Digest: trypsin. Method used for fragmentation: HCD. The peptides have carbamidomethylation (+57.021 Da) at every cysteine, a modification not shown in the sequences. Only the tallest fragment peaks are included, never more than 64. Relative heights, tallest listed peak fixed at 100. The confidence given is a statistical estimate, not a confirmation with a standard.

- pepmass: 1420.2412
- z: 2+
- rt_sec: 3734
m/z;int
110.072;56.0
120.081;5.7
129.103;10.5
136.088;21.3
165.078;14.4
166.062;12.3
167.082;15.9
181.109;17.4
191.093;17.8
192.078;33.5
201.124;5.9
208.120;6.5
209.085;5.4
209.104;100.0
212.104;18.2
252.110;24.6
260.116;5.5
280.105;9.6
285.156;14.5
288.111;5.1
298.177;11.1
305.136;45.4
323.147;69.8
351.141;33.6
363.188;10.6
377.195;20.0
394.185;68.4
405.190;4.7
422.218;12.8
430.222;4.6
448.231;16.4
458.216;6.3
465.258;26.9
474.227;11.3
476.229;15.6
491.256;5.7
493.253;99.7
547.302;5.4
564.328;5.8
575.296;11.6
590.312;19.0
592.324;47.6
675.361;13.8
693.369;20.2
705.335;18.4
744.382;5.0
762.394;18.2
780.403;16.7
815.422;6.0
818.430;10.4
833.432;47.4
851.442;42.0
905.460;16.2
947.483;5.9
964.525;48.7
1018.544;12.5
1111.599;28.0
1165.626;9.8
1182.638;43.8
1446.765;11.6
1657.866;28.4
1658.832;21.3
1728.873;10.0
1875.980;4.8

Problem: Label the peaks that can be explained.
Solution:
110.072,immonium H
120.081,immonium F
129.103,y1-H2O
181.109,a2
191.093,b2-H2O
201.124,int. VT
209.104,b2
212.104,int. PN
252.110,int. HN
285.156,int. NAV
298.177,int. PSL
305.136,b3-H2O
323.147,b3
363.188,y3
394.185,b4
422.218,int. HNAV
465.258,a5
474.227,y4-NH3
476.229,b5-NH3
493.253,b5
564.328,a6
575.296,b6-NH3
590.312,y5
592.324,b6
675.361,b7-H2O
693.369,b7
705.335,y6
762.394,b8-H2O
780.403,b8
818.430,y7
833.432,b9-H2O
851.442,b9
905.460,y8
964.525,b10
1018.544,y9
1111.599,b11
1182.638,b12
1446.765,y13
1657.866,y15
1728.873,y16
1875.980,y17

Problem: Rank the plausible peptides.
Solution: AHNAVVTSAIFAPNPSLMLSLDVQSEK
P(correct): 99%

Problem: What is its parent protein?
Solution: WD repeat-containing protein 44 (WDR44, Q5JSH3), residues 838 to 864.

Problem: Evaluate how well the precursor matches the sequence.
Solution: Using the theoretical m/z of 1420.2366, one obtains an error of +3.3 ppm.

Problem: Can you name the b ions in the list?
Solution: b2, b3, b4, b5, b6, b7, b8, b9, b10, b11 and b12.